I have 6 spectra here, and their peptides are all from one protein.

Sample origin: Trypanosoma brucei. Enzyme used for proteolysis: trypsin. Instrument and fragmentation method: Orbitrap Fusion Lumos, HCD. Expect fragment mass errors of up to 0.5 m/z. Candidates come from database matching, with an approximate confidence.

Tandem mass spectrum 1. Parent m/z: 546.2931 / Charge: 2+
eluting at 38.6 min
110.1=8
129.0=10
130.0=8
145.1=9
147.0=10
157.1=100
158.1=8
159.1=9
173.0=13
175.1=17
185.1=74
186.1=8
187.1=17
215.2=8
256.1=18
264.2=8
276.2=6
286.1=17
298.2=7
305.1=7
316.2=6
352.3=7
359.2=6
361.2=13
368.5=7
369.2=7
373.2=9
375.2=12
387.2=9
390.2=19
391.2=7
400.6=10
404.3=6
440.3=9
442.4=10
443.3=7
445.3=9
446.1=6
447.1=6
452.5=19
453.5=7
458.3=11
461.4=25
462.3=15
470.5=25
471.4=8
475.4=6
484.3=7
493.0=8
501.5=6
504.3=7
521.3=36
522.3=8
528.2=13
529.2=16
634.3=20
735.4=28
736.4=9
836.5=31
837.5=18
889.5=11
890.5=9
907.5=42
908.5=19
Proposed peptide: ALATTIMNEK
Match confidence: 99%
Not ruled out: -
Explained peaks: 157.1 = a2, 185.1 = b2, 907.5 = y8, 521.3 = y4, 836.5 = y7, 735.4 = y6, 634.3 = y5, 390.2 = y3, 908.5 = y8 iso1, 837.5 = y7 iso1, 256.1 = b3, 458.3 = b5, 147.0 = y1, 129.0 = y1-H2O, 373.2 = y3-NH3, 440.3 = b5-H2O, 736.4 = y6 iso1, 522.3 = y4 iso1, 504.3 = y4-NH3, 276.2 = y2, 359.2 = y6-H2O(2+)

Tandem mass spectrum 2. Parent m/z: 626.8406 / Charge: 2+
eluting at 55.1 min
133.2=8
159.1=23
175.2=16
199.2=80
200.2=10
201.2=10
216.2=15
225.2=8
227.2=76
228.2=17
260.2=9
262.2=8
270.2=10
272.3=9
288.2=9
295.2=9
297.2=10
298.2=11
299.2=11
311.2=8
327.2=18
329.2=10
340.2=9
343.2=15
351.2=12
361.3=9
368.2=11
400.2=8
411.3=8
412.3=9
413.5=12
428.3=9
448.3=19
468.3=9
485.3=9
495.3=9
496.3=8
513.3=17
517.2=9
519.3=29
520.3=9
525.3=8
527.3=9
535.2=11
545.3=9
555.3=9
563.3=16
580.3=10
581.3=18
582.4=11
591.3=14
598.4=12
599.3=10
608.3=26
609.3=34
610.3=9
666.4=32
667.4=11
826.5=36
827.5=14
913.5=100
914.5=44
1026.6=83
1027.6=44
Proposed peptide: LLLSC[Carbamidomethyl]FASVSR
Match confidence: 99%
Not ruled out: -
Explained peaks: 913.5 = y8, 1026.6 = y9, 199.2 = a2, 227.2 = b2, 914.5 = y8 iso1, 1027.6 = y9 iso1, 826.5 = y7, 666.4 = y6, 519.3 = y5, 448.3 = y4, 175.2 = y1, 343.2 = y3-H2O, 827.5 = y7 iso1, 667.4 = y6 iso1, 361.3 = y3, 340.2 = b3, 260.2 = y5(2+), 520.3 = y5 iso1, 262.2 = y2

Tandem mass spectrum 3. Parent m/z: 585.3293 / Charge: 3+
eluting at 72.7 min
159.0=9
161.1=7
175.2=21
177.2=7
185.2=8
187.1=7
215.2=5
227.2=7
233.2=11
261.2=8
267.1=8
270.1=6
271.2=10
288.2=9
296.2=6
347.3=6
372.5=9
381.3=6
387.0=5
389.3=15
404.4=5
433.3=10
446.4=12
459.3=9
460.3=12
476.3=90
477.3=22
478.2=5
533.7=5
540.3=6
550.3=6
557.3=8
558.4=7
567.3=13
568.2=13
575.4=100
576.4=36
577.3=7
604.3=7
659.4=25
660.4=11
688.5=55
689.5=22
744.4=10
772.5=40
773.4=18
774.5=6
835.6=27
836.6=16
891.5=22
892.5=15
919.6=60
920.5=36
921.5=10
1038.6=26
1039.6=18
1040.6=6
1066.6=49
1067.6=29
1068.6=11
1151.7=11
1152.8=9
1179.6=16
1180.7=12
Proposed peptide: FERPELFFLVSTLR
Match confidence: 99%
Not ruled out: -
Explained peaks: 575.4 = y5, 476.3 = y4, 919.6 = b7, 688.5 = y6, 1066.6 = b8, 772.5 = b6, 920.5 = b7 iso1, 576.4 = y5 iso1, 1067.6 = b8 iso1, 835.6 = y7, 659.4 = b5, 477.3 = y4 iso1, 689.5 = y6 iso1, 175.2 = y1, 773.4 = b6 iso1, 836.6 = y7 iso1, 1179.6 = b9, 389.3 = y3, 460.3 = b7(2+), 1180.7 = b9 iso1, 660.4 = b5 iso1, 271.2 = y2-NH3, 433.3 = b3, 744.4 = a6, 288.2 = y2 or y5(2+), 459.3 = y4-NH3, 557.3 = y5-H2O, 387.0 = b6(2+)

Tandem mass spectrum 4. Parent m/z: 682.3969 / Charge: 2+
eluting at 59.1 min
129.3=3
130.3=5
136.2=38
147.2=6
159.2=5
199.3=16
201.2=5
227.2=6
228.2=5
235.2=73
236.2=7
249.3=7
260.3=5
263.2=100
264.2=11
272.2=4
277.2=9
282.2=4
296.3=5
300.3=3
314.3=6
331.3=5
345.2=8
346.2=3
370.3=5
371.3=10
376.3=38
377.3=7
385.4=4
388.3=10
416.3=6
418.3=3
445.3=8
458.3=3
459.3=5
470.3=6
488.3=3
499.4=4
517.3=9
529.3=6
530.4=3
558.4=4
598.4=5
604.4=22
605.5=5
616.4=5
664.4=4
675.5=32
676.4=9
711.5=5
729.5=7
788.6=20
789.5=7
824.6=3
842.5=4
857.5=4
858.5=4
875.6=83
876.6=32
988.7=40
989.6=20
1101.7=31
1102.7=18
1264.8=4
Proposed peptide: VYLISLASEQLK
Match confidence: 99%
Not ruled out: -
Explained peaks: 263.2 = b2, 875.6 = y8, 235.2 = a2, 988.7 = y9, 136.2 = immonium Y, 376.3 = b3, 675.5 = y6, 876.6 = y8 iso1, 1101.7 = y10, 604.4 = y5, 788.6 = y7, 989.6 = y9 iso1, 1102.7 = y10 iso1, 388.3 = y3, 371.3 = y3-NH3, 517.3 = y4, 676.4 = y6 iso1, 789.5 = y7 iso1, 377.3 = b3 iso1, 147.2 = y1, 605.5 = y5 iso1, 260.3 = y2, 370.3 = y3-H2O, 130.3 = y1-NH3, 857.5 = y8-H2O, 558.4 = b5-H2O, 1264.8 = y11, 499.4 = y4-H2O

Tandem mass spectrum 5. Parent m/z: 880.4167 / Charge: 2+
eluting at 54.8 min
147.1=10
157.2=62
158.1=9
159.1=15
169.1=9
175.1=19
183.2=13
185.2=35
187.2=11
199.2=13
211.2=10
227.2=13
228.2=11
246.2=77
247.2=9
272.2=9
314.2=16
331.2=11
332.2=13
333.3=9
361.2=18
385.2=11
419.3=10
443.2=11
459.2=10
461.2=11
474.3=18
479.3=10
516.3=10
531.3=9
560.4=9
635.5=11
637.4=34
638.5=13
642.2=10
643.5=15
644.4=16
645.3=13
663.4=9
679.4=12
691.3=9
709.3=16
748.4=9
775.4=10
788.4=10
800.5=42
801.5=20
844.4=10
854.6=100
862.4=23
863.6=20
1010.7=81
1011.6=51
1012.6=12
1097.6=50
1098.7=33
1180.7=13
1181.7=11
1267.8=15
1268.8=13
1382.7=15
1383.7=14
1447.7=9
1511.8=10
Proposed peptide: ALEDSM[Oxidation]SPIYYLDAR
Match confidence: 99%
Not ruled out: -
Explained peaks: 1010.7 = y8, 246.2 = y2, 157.2 = a2, 1011.6 = y8 iso1, 1097.6 = y9, 800.5 = y6, 185.2 = b2, 637.4 = y5, 1098.7 = y9 iso1, 801.5 = y6 iso1, 175.1 = y1, 361.2 = y3, 474.3 = y4, 314.2 = b3, 638.5 = y5 iso1, 516.3 = b5, 788.4 = y13(2+), 663.4 = b6

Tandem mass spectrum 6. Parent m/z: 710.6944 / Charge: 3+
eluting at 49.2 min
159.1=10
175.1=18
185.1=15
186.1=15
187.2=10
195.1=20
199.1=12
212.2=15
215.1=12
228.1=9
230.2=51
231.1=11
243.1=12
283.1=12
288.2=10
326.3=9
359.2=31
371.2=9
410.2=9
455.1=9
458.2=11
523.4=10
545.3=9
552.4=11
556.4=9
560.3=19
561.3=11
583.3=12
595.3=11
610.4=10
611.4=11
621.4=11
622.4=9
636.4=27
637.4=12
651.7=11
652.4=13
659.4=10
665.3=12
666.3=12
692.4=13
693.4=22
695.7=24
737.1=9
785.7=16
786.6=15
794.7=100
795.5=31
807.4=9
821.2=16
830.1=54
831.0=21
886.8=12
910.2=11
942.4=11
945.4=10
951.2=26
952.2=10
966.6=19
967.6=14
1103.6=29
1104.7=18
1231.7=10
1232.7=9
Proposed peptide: TQEIAPTSAQHC[Carbamidomethyl]YELLLR
Match confidence: 99%
Not ruled out: -
Explained peaks: 794.7 = y13(2+), 830.1 = y14(2+), 230.2 = b2, 359.2 = b3, 1103.6 = y8, 951.2 = y16(2+), 695.7 = y11(2+), 966.6 = y7, 175.1 = y1, 1104.7 = y8 iso1, 212.2 = b2-H2O, 967.6 = y7 iso1, 886.8 = y15(2+), 552.4 = y8(2+), 1231.7 = y9, 288.2 = y2, 1232.7 = y9 iso1

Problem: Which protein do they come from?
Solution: Uncharacterized protein (Tb10.6k15.1120, Q38A46).

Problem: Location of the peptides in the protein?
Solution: LLLSCFASVSR (74-84), FERPELFFLVSTLR (181-194), ALEDSMSPIYYLDAR (374-388), ALATTIMNEK (506-515), TQEIAPTSAQHCYELLLR (560-577), VYLISLASEQLK (907-918).

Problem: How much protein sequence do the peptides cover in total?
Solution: The sequence coverage is 80 of 957 residues, equal to 8%.